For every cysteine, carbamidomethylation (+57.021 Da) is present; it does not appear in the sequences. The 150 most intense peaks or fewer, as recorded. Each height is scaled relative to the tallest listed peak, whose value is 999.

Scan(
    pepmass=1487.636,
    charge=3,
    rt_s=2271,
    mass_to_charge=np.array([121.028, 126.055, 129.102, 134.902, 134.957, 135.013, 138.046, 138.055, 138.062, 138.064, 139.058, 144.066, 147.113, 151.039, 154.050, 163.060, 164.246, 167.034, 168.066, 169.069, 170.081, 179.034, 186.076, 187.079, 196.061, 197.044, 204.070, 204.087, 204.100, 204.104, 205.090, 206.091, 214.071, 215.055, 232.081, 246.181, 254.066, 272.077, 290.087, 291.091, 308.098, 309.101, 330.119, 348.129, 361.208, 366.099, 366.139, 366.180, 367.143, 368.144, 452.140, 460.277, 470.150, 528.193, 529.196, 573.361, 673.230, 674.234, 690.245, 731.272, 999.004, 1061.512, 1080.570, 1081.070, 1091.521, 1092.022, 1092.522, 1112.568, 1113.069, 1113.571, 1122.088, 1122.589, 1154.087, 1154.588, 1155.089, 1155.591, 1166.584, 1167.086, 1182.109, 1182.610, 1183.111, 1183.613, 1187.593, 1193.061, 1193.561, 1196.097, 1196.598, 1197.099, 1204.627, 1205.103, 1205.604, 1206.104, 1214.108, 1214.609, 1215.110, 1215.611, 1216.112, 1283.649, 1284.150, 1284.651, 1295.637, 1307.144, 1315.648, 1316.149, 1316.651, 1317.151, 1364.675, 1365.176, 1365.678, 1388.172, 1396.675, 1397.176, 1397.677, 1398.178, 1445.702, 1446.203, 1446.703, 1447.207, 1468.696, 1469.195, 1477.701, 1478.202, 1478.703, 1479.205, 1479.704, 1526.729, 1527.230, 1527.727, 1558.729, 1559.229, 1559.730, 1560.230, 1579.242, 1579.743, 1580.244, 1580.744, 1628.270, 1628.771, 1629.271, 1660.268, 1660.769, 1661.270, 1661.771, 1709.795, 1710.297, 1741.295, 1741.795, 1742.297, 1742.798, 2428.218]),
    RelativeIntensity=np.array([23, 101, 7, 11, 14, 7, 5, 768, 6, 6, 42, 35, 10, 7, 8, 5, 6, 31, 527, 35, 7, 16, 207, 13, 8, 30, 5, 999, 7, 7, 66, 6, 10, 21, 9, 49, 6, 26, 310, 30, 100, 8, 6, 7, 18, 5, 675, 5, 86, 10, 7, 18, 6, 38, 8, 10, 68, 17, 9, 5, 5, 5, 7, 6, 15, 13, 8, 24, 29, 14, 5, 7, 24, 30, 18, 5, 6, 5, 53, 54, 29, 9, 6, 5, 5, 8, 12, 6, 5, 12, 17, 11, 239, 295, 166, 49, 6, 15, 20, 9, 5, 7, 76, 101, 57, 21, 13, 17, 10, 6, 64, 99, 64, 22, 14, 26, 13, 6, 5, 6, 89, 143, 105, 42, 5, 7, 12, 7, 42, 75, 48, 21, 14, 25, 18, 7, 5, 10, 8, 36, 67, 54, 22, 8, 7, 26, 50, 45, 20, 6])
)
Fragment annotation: 147.113 [y1+], 246.181 [y2+], 361.208 [y3+], 460.277 [y4+], 129.102 [y1-H2O+], 138.055 [oxonium HexNAc fragment], 144.066 [oxonium HexNAc fragment], 168.066 [oxonium HexNAc-2H2O], 186.076 [oxonium HexNAc-H2O], 204.087 [oxonium HexNAc], 290.087 [oxonium NeuGc-H2O], 308.098 [oxonium NeuGc], 366.139 [oxonium HexHexNAc], 528.193 [oxonium Hex2HexNAc], 1112.568 [Y0++], 1214.108 [Y1++], 1315.648 [Y2++], 1396.675 [Y3++], 1477.701 [Y4++], 1558.729 [Y5++], 139.058 [oxonium HexNAc fragment 13C], 169.069 [oxonium HexNAc-2H2O 13C], 187.079 [oxonium HexNAc-H2O 13C], 205.090 [oxonium HexNAc 13C], 206.091 [oxonium HexNAc 13C2], 291.091 [oxonium NeuGc-H2O 13C], 309.101 [oxonium NeuGc 13C], 367.143 [oxonium HexHexNAc 13C], 368.144 [oxonium HexHexNAc 13C2], 529.196 [oxonium Hex2HexNAc 13C], 1113.069 [Y0++ 13C], 1113.571 [Y0++ 13C2], 1214.609 [Y1++ 13C], 1215.110 [Y1++ 13C2], 1215.611 [Y1++ 13C3], 1316.149 [Y2++ 13C], 1316.651 [Y2++ 13C2], 1317.151 [Y2++ 13C3], 1397.176 [Y3++ 13C], 1397.677 [Y3++ 13C2], 1398.178 [Y3++ 13C3], 1478.202 [Y4++ 13C], 1478.703 [Y4++ 13C2], 1479.205 [Y4++ 13C3], 1559.229 [Y5++ 13C], 1559.730 [Y5++ 13C2], 1560.230 [Y5++ 13C3]
Peptide call: IN(HexNAc4Hex5NeuGc2)VSYTGERPSSNM(ox)VIVDVK
Posterior probability: 0.90
Other possibilities: nothing close
PTMs: an N-glycan of composition HexNAc4Hex5NeuGc2 on N2 and oxidation on M14 | Chemical formula: C179H294N32O96S | Calculated mass: 4459.8828 Da | Explained intensity: 79% | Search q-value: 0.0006 | Protein match: Pregnancy zone protein (Pzp, Q61838) | Position in protein: 1384-1403 | Order taken from the database: I1-I16

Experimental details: The sample originates from Mus musculus. Conditions of this sample: material: blood plasma. The proteins were cleaved with trypsin. The fragmentation method was HCD.